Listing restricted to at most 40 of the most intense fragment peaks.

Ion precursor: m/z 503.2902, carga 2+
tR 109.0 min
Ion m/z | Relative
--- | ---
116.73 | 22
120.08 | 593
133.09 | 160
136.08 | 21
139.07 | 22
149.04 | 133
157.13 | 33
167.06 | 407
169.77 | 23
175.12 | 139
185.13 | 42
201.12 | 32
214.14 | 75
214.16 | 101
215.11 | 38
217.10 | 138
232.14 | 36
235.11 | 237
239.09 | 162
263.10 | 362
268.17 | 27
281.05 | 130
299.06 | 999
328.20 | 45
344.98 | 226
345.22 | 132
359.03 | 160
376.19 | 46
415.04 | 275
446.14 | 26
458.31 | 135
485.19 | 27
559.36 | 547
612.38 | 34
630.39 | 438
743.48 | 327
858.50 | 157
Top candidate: FDLATILGR (confident)
Calculated mass: 1004.5655 Da
Cleavages seen: 8 of 8
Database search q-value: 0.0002
Order taken from the database: none
Labelled peaks:
175.12: y1
232.14: y2
345.22: y3
458.31: y4
559.36: y5
630.39: y6
743.48: y7
858.50: y8
263.10: b2
376.19: b3
215.11: y2-NH3
328.20: y3-NH3
612.38: y6-H2O
235.11: a2
157.13: int. LA-CO
185.13: int. LA
120.08: imm. F

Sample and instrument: Digestion enzyme: trypsin. MS used: Q Exactive HF.